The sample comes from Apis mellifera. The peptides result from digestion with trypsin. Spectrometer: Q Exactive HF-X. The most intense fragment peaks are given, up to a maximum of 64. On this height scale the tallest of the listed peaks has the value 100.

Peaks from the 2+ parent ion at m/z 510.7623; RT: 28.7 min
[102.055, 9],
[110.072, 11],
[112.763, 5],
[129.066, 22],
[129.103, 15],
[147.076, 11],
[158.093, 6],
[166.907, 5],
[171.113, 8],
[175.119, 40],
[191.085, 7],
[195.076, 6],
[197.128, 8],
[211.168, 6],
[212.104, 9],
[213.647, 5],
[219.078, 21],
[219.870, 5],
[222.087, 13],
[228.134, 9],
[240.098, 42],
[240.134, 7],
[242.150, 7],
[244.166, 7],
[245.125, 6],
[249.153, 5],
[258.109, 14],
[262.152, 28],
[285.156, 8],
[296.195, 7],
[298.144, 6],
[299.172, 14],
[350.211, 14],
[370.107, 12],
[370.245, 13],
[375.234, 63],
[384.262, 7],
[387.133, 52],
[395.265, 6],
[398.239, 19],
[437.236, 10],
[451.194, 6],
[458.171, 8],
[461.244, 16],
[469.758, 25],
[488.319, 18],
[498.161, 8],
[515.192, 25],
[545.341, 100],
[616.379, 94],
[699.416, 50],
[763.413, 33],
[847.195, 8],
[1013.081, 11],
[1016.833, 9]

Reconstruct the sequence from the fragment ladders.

The 2+ precursor ion, m/z 510.7623, has neutral mass 1019.510 Da.

The y series goes from the C-terminus, and its starting value is water plus a proton (19.018):
y1 175.119: +156.101 = R
y2 262.152: +87.033 = S
y3 375.234: +113.082 = L/I
y4 488.319: +113.085 = L/I
y5 545.341: +57.022 = G
y6 616.379: +71.038 = A
y7 763.413: +147.034 = M(+15.99)
Step from the last y ion to MH+: 257.10 = tentatively A + W, or E + Q, order unknown

Sequence with mass gaps: [257.10]M[+15.9949]AGLLSR. L stands for leucine or isoleucine, which have the same mass.

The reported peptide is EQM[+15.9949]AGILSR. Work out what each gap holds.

The gap of 257.10 is EQ, calculated 257.101.
The whole peptide comes to 1019.507 Da, against 1019.510 measured.

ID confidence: high, 99%
Assignments: y1 = 175.119; y2 = 262.152; y3 = 375.234; y4 = 488.319; y5 = 545.341; y6 = 616.379; y7 = 763.413; b2 = 258.109; y1-NH3 = 158.093; y2-NH3 = 245.125; y7-CH4SO = 699.416; y8-H2O 2+ = 437.236; b2-H2O = 240.098; b3-H2O = 387.133; b4-H2O = 458.171; b5-H2O = 515.192; a1 = 102.055; internal-AG = 129.066; internal-GI = 171.113; internal-AGI = 242.150